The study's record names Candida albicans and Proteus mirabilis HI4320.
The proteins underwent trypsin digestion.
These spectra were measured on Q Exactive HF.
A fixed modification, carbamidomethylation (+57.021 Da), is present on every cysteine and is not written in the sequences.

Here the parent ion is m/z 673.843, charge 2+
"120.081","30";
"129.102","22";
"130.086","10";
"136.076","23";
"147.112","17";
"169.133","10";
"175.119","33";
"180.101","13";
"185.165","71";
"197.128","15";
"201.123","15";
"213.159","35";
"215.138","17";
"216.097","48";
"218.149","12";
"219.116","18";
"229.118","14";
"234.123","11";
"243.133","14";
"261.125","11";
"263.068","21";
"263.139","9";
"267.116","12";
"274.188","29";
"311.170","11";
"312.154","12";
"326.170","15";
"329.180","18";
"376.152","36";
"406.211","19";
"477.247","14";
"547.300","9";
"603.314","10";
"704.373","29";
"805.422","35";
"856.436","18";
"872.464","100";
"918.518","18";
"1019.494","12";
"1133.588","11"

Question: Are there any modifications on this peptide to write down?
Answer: Yes. Modification(s): oxidation on M3.

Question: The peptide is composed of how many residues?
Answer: 11 amino acid residues.

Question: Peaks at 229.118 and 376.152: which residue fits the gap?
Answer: For a gap of 147.034, the match is methionine (M) with oxidation, with residue mass 147.035.

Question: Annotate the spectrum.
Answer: 872.46 (y7), 376.15 (b3), 175.12 (y1), 201.12 (a2), 326.17 (internal-PVE), 229.12 (b2), 312.15 (b3-CH4SO), 547.30 (y4)

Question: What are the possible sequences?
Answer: LDM[+15.9949]VPVECVIR [confident]
Another precursor seems to contribute: VISQLTGGLAGMAK, charge 2, m/z 673.38; its peaks: 147.11 (y1), 213.16 (b2), 218.15 (y2), 406.21 (y4), 477.25 (y5), 704.37 (y8), 805.42 (y9)